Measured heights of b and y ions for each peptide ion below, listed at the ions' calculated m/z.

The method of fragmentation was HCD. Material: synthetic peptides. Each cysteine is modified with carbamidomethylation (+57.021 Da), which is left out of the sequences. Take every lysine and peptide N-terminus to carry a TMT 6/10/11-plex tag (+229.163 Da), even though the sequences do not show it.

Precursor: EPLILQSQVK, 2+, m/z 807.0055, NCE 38
359.213 999 b1
376.276 440 y1
456.266 110 b2
475.344 210 y2
569.350 340 b3
603.403 110 y3
627.903 50 y9++
682.434 330 b4
690.435 300 y4
795.518 150 b5
818.493 200 y5
923.576 80 b6
931.577 250 y6
1010.608 30 b7
1044.661 70 y7
1138.667 30 b8
1157.745 20 y8
1237.735 40 b9
1254.798 190 y9

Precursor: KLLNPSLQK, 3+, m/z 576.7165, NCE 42
252.671 20 y2++
294.218 599 b1++
350.760 819 b2++
376.276 819 y1
401.255 100 y5++
407.302 699 b3++
464.323 999 b4++
504.334 659 y2
512.850 120 b5++
556.366 360 b6++
587.428 340 b1
612.908 50 b7++
617.418 450 y3
676.937 30 b8++
700.512 170 b2
704.450 310 y4
801.503 599 y5
813.596 110 b3
915.546 130 y6
927.639 250 b4
1024.692 20 b5
1028.630 30 y7
1111.724 20 b6
1141.714 30 y8
1224.808 10 b7

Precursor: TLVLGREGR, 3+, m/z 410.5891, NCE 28
175.119 130 y1
232.140 360 y2
259.146 20 y4++
287.656 60 y5++
331.218 230 b1
344.198 60 y6++
361.183 170 y3
393.733 90 y7++
435.292 150 b6++
444.302 999 b2
450.275 170 y8++
499.813 130 b7++
528.324 120 b8++
543.370 829 b3
574.306 70 y5
656.454 80 b4
687.390 70 y6
713.476 40 b5
786.458 40 y7
899.542 30 y8